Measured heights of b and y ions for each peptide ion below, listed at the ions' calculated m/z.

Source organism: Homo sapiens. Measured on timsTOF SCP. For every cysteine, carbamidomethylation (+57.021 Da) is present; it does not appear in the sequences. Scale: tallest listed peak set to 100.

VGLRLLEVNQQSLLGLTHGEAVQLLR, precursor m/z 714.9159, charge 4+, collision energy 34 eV
288.203 ... 45 "y2"
391.250 ... 14 "b7^2"
401.287 ... 26 "y3"
426.282 ... 28 "b4"
497.806 ... 6 "b9^2"
511.791 ... 67 "y9^2"
529.346 ... 21 "y4"
539.366 ... 27 "b5"
561.835 ... 43 "b10^2"
562.315 ... 67 "y10^2"
618.857 ... 27 "y11^2"
628.414 ... 13 "y5"
647.367 ... 42 "y12^2"
652.450 ... 81 "b6"
669.380 ... 40 "b12^2"
699.451 ... 11 "y6"
703.909 ... 68 "y13^2"
760.451 ... 49 "y14^2"
781.493 ... 77 "b7"
803.967 ... 100 "y15^2"
828.494 ... 30 "y7"
867.997 ... 44 "y16^2"
880.561 ... 47 "b8"
885.515 ... 32 "y8"
932.026 ... 18 "y17^2"
994.604 ... 20 "b9"
1022.574 ... 16 "y9"
1038.582 ... 29 "y19^2"
1122.663 ... 18 "b10"
1123.622 ... 36 "y10"

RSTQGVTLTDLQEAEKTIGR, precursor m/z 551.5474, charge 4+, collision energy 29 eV
232.140 ... 44 "y2"
237.127 ... 38 "b4^2"
265.638 ... 40 "b5^2"
315.172 ... 31 "b6^2"
345.188 ... 33 "b3"
345.224 ... 23 "y3"
365.696 ... 33 "b7^2"
446.272 ... 20 "y4"
452.248 ... 20 "y8^2"
473.247 ... 8 "b4"
516.278 ... 26 "y9^2"
530.268 ... 100 "b5"
530.275 ... 27 "b10^2"
572.820 ... 27 "y10^2"
574.367 ... 22 "y5"
629.337 ... 26 "b6"
630.333 ... 42 "y11^2"
680.857 ... 52 "y12^2"
703.410 ... 19 "y6"
715.368 ... 16 "b13^2"
730.384 ... 22 "b7"
737.399 ... 22 "y13^2"
774.447 ... 27 "y7"
787.923 ... 43 "y14^2"
903.489 ... 15 "y8"
1031.548 ... 12 "y9"

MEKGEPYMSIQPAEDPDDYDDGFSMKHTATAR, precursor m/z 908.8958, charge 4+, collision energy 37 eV
261.090 ... 25 "b2"
347.204 ... 44 "y3"
389.185 ... 60 "b3"
392.725 ... 56 "y7^2"
418.186 ... 23 "b7^2"
446.207 ... 83 "b4"
483.707 ... 53 "b8^2"
501.761 ... 44 "y9^2"
519.289 ... 46 "y5"
527.223 ... 67 "b9^2"
575.249 ... 55 "b5"
575.295 ... 17 "y10^2"
583.765 ... 46 "b10^2"
603.806 ... 76 "y11^2"
647.794 ... 100 "b11^2"
656.347 ... 26 "y6"
661.320 ... 48 "y12^2"
672.302 ... 46 "b6"
696.320 ... 21 "b12^2"
718.833 ... 30 "y13^2"
784.442 ... 60 "y7"
800.365 ... 34 "y14^2"
835.365 ... 32 "b7"
857.878 ... 45 "y15^2"
915.392 ... 33 "y16^2"
915.483 ... 7 "y8"
963.918 ... 69 "y17^2"
966.406 ... 31 "b8"
1021.431 ... 16 "y18^2"
1053.438 ... 26 "b9"
1085.953 ... 47 "y19^2"
1166.522 ... 24 "b10"
1169.998 ... 25 "y21^2"
1206.605 ... 8 "y11"
1294.581 ... 25 "b11"
1436.659 ... 23 "y13"

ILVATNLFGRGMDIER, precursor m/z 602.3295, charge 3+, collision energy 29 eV
227.175 ... 71 "b2"
304.162 ... 42 "y2"
326.244 ... 41 "b3"
417.246 ... 47 "y3"
438.721 ... 17 "y7^2"
467.232 ... 48 "y8^2"
532.273 ... 29 "y4"
540.766 ... 67 "y9^2"
597.308 ... 55 "y10^2"
654.330 ... 13 "y11^2"
704.854 ... 100 "y12^2"
720.334 ... 31 "y6"
740.372 ... 58 "y13^2"
789.906 ... 64 "y14^2"
846.448 ... 45 "y15^2"

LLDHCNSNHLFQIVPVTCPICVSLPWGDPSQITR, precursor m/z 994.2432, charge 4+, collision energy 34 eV
276.167 ... 73 "y2"
351.201 ... 100 "y6^2"
578.791 ... 98 "y10^2"
602.780 ... 10 "b10^2"
635.333 ... 72 "y11^2"
678.849 ... 49 "y12^2"
701.394 ... 52 "y6"
728.383 ... 47 "y13^2"
740.344 ... 87 "b12^2"
796.886 ... 40 "b13^2"
808.398 ... 42 "y14^2"
816.421 ... 21 "y7"
846.420 ... 78 "b14^2"
873.442 ... 21 "y8"
913.467 ... 81 "y16^2"
1075.020 ... 63 "b18^2"
1156.575 ... 54 "y10"
1409.696 ... 72 "b24^2"

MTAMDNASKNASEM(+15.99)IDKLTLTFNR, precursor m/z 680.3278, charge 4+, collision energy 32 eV
233.095 ... 94 "b2"
304.133 ... 100 "b3"
436.230 ... 73 "y3"
537.278 ... 34 "y4"
550.200 ... 30 "b5"
554.311 ... 76 "y9^2"
610.854 ... 54 "y10^2"
650.362 ... 53 "y5"
684.371 ... 37 "y11^2"
748.893 ... 60 "y12^2"
751.410 ... 53 "y6"
792.409 ... 64 "y13^2"
864.494 ... 43 "y7"
884.949 ... 57 "y15^2"
948.996 ... 44 "y16^2"
992.512 ... 41 "y17^2"
1028.031 ... 42 "y18^2"